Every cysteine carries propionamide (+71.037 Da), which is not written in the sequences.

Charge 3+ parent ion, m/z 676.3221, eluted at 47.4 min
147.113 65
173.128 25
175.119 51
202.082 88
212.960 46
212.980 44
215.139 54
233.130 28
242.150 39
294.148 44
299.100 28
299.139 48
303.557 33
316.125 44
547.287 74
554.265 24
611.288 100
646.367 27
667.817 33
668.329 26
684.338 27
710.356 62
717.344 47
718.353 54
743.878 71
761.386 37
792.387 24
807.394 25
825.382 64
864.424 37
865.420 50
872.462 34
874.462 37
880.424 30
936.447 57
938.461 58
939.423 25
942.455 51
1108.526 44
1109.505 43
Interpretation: YYKETSGLM(ox)LDVGPYM(ox)K
Confidence: 99%
Calculated mass: 2025.9428 Da | Share of listed intensity explained: 37% | Bond coverage: 8 of 16 | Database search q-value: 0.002 | Protein match: Phospholysine phosphohistidine inorganic pyrophosphate phosphatase (LHPP, Q0VD18) | Species: Bos taurus | Order not shown by the fragments: Y1-L8, P14-Y15
Labelled peaks:
147.113 65 y1
173.128 25 ?
175.119 51 ?
202.082 88 ?
212.960 46 ?
212.980 44 ?
215.139 54 ?
233.130 28 ?
242.150 39 ?
294.148 44 y2
299.100 28 ?
299.139 48 a2
303.557 33 ?
316.125 44 ?
547.287 74 y5-CH4SO
554.265 24 y4
611.288 100 y5
646.367 27 ?
667.817 33 ?
668.329 26 ?
684.338 27 ?
710.356 62 y6
717.344 47 ?
718.353 54 ?
743.878 71 ?
761.386 37 y7-CH4SO
792.387 24 ?
807.394 25 ?
825.382 64 y7
864.424 37 ?
865.420 50 ?
872.462 34 ?
874.462 37 y8-CH4SO
880.424 30 ?
936.447 57 ?
938.461 58 y8
939.423 25 ?
942.455 51 b8
1108.526 44 ?
1109.505 43 ?

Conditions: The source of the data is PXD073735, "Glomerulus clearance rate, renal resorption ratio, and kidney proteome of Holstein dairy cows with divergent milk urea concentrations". Biological source: Bos taurus. Sample conditions: strain: German Holstein; material: kidney cortex and medulla; medium: total mixed ration, 15% crude protein. The digesting enzyme was trypsin. The measurements were made on Q Exactive HF.